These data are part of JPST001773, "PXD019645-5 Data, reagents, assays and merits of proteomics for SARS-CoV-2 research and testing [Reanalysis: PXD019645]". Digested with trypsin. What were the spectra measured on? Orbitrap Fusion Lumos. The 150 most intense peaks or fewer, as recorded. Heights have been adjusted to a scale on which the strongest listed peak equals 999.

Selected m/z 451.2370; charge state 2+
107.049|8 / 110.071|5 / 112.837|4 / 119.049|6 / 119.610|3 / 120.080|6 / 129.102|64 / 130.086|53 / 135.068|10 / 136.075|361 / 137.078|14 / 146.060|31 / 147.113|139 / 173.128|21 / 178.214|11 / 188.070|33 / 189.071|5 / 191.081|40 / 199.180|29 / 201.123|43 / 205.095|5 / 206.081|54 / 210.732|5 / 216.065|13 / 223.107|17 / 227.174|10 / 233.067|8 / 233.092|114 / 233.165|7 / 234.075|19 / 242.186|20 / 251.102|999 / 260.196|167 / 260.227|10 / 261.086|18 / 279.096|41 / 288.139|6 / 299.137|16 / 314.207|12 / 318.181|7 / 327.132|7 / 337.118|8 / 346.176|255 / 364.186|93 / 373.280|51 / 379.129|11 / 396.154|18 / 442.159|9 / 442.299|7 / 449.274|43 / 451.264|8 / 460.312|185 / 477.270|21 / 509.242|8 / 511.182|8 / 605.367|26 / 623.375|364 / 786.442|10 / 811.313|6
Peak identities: y1 +K = 147.11; y2 +I = 260.20; y3 +L = 373.28; y4 +S = 460.31; y5 +Y = 623.38; y6 +Y = 786.44; b2 +DY = 279.10; b3 +Y = 442.16; y1-H2O = 129.10; y1-NH3 = 130.09; y2-H2O = 242.19; y4-H2O = 442.30; y5-H2O = 605.37; b2-H2O = 261.09; b4-H2O = 511.18; a2 = 251.10; SL-CO internal = 173.13; LI-CO internal = 199.18; SL internal = 201.12; LI internal = 227.17; YY-CO internal = 299.14; SLI internal = 314.21; YY internal = 327.13; YSL-H2O internal = 346.18; YSL internal = 364.19; YSLI internal = 477.27; imm Y = 136.08; imm Y iso1 = 137.08
Hits:
* DYYSLIK (99%)
Mods: none
Molecular formula: C43H64N8O13
Share of listed intensity explained: 85%
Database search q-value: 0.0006
Observed mass: 900.459 Da
Order not fixed by the main ion series: none